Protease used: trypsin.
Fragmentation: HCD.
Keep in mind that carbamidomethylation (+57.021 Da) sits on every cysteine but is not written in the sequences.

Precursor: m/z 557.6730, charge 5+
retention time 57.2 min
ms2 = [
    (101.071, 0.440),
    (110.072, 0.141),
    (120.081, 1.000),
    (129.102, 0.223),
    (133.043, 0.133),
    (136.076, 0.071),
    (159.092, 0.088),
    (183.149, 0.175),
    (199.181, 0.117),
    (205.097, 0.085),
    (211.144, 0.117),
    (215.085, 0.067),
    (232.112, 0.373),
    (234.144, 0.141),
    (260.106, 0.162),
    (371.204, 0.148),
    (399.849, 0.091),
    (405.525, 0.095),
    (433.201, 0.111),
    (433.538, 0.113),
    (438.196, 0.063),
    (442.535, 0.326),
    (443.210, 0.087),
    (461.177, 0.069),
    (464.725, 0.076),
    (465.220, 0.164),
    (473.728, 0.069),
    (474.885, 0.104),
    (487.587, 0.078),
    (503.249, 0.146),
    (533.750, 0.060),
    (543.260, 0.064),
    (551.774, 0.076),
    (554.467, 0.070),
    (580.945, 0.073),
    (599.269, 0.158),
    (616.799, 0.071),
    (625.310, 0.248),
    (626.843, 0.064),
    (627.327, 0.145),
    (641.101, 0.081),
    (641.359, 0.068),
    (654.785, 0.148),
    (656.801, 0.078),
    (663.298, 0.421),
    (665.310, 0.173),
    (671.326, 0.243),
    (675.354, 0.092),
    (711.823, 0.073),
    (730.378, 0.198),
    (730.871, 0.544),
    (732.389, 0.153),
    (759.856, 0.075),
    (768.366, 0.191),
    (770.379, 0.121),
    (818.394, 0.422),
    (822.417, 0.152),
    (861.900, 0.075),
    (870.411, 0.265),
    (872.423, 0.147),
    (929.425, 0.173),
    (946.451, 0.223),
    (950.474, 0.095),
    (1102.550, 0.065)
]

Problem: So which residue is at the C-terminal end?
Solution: Lysine, i.e. K.

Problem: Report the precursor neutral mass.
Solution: 2783.329 Da, found by subtracting 1.00728 from the m/z and multiplying the difference by 5.

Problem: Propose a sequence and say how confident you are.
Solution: CVNSLKEDHNQPLFGVQFNWHSK
Match probability: 99%
Other possibilities: none found

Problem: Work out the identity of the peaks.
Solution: 234.144 = y2, 371.204 = y3, 671.326 = y5, 818.394 = y6, 946.451 = y7, 473.728 = y7++, 1102.550 = y9, 551.774 = y9++, 625.310 = y10++, 730.378 = y12++, 260.106 = b2, 461.177 = b4, 599.269 = b10++, 399.849 = b10+++, 663.298 = b11++, 442.535 = b11+++, 711.823 = b12++, 474.885 = b12+++, 768.366 = b13++, 870.411 = b15++, 129.102 = y1-H2O, 929.425 = y7-NH3, 464.725 = y7-H2O++, 465.220 = y7-NH3++, 543.260 = y9-NH3++, 616.799 = y10-NH3++, 654.785 = b11-NH3++, 759.856 = b13-NH3++, 861.900 = b15-NH3++, 133.043 = a1, 232.112 = a2, 183.149 = int(PL-CO), 205.097 = int(FG), 211.144 = int(PL), 101.071 = Imm-Q, 110.072 = Imm-H, 120.081 = Imm-F, 159.092 = Imm-W

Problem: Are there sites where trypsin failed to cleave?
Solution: It contains 1, located after K6.

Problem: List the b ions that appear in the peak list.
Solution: b2, b4, b10, b11, b12, b13 and b15.

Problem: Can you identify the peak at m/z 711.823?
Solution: Peak at m/z 711.823, assigned b12++: the first 12 residues (CVNSLKEDHNQP), charge 2+.